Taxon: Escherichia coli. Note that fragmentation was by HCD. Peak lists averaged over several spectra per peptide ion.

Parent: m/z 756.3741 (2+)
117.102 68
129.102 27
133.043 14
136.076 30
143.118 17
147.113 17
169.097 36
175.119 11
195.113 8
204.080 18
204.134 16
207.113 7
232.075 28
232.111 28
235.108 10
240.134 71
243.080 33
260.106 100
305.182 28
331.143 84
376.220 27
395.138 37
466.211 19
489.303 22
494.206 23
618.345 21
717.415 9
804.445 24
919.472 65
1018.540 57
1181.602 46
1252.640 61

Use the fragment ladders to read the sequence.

The precursor is at m/z 756.3741, its charge is 2+, and its neutral mass is 1510.734 Da.

Starting from water plus a proton (19.018), the y series reads from the C-terminus:
y1 147.113: +128.095 = K
y2 204.134: +57.021 = G
y3 305.182: +101.048 = T
y4 376.220: +71.038 = A
y5 489.303: +113.083 = L/I
y6 618.345: +129.042 = E
y7 717.415: +99.070 = V
y8 804.445: +87.030 = S
y9 919.472: +115.027 = D
y10 1018.540: +99.068 = V
y11 1181.602: +163.062 = Y
y12 1252.640: +71.038 = A
Spacing between the final y ion and MH+: 259.10 = possibly C + R, or M + Q (order not shown)

b series, N-terminal end first, starting from the mass of a proton (1.007):
b2 260.106: +259.099 = possibly C + R, or M + Q (order not shown)
b3 331.143: +71.037 = A
b4 494.206: +163.063 = Y

That gives <259.099>AYVDSVELATGK; these steps do not settle the rest. L = Leu or Ile.

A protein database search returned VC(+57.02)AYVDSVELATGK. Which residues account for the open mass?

259.099 Da is VC(+57.02), whose residues add up to 259.099.
The whole peptide comes to 1510.734 Da, against 1510.734 measured.

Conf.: 99%
Identified fragments: [(129.102, "y1-H2O"), (133.043, "Imm-C(cam)"), (136.076, "Imm-Y"), (147.113, "y1"), (204.080, "internal C(+57.02)A-CO"), (204.134, "y2"), (207.113, "internal AY-CO"), (232.075, "internal C(+57.02)A"), (232.111, "a2"), (235.108, "internal AY"), (260.106, "b2"), (305.182, "y3"), (331.143, "b3"), (376.220, "y4"), (395.138, "internal C(+57.02)AY"), (466.211, "a4"), (489.303, "y5"), (494.206, "b4"), (618.345, "y6"), (717.415, "y7"), (804.445, "y8"), (919.472, "y9"), (1018.540, "y10"), (1181.602, "y11"), (1252.640, "y12")]